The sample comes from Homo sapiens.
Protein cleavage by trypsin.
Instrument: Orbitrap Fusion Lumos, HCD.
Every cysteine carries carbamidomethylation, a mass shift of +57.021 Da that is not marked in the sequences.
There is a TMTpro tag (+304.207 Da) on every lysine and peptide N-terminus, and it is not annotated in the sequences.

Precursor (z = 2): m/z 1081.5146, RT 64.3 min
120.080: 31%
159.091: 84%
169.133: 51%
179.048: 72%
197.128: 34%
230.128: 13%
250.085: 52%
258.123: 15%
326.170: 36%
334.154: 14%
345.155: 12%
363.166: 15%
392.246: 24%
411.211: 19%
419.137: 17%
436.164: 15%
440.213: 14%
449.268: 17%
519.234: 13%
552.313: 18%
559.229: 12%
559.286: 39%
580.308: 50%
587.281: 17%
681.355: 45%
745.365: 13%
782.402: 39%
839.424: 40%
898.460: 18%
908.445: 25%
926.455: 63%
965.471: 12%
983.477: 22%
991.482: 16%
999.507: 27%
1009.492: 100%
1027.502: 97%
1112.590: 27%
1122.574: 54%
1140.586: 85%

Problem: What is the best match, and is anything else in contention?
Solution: SGMTTGSTLPVEGGFWAC (high)

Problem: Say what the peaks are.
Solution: Imm-F at 120.080; Imm-W at 159.091; int. PV-CO at 169.133; y1 at 179.048; int. PV at 197.128; int. WA-CO at 230.128; y2 at 250.085; int. WA at 258.123; int. PVE at 326.170; int. FW at 334.154; b1 at 392.246; y3 at 436.164; int. PVEGG at 440.213; b2 at 449.268; a3 at 552.313; b3 at 580.308; int. PVEGGF at 587.281; b4 at 681.355; b5 at 782.402; b6 at 839.424; a7 at 898.460; b7-H2O at 908.445; b7 at 926.455; a8 at 999.507; b8-H2O at 1009.492; b8 at 1027.502; a9 at 1112.590; b9-H2O at 1122.574; b9 at 1140.586